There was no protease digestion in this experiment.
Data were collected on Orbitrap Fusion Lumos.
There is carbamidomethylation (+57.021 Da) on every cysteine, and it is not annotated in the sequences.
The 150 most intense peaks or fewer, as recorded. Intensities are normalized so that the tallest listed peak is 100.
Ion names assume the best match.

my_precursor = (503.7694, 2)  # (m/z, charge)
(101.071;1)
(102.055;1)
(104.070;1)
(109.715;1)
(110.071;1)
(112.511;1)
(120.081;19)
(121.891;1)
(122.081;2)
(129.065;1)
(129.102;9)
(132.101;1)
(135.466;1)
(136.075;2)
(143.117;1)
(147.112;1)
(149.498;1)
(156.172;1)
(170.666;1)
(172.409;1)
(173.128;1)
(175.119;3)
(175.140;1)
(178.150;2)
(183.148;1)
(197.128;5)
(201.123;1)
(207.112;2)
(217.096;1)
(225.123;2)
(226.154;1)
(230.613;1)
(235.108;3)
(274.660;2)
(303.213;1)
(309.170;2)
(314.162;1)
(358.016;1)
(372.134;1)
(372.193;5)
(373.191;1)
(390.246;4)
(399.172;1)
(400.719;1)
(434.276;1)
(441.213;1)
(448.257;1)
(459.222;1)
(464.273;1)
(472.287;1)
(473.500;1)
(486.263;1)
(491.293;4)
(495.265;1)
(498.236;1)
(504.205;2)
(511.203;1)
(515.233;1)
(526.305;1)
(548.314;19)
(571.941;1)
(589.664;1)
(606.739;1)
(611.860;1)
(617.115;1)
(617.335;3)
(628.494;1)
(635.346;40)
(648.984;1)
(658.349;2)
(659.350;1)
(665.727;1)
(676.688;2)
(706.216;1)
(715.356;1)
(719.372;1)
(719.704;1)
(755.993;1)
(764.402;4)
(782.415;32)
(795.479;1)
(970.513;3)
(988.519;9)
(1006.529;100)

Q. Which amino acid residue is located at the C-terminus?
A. Residue: arginine (R).

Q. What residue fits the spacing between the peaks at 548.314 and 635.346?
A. A gap of 87.032 fits serine (S), residue mass 87.032.

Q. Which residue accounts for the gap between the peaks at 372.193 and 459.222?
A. It works out to 87.029, which fits serine (S) (residue mass 87.032).

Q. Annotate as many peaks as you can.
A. 1006.529: precursor+; 635.346: y6+; 782.415: y7+; 548.314: y5+; 120.081: Imm-F; 197.128: a2+; 372.193: b3+; 764.402: y7-H2O+; 390.246: y3+; 491.293: y4+; 235.108: int FS; 617.335: y6-H2O+; 175.119: y1+; 207.112: b2-H2O+; 309.170: y6-H2O++; 274.660: y5++; 225.123: b2+; 441.213: b4-H2O+; 303.213: y2+; 459.222: b4+; 498.236: b5-H2O+; 217.096: int FS-H2O; 448.257: y8++; 101.071: Imm-Q

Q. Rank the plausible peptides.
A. {"(pyro)-QIFSGTSKR": "very strong, 99%"}

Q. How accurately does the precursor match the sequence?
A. With a calculated m/z of 503.7694, the error comes to -0.1 ppm.

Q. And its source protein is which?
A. N-myc-interactor (NMI, Q13287), residues 247 to 255.

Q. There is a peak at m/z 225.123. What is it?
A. That's b2+ at m/z 225.123, in other words the first 2 residues (QI), charge 1+.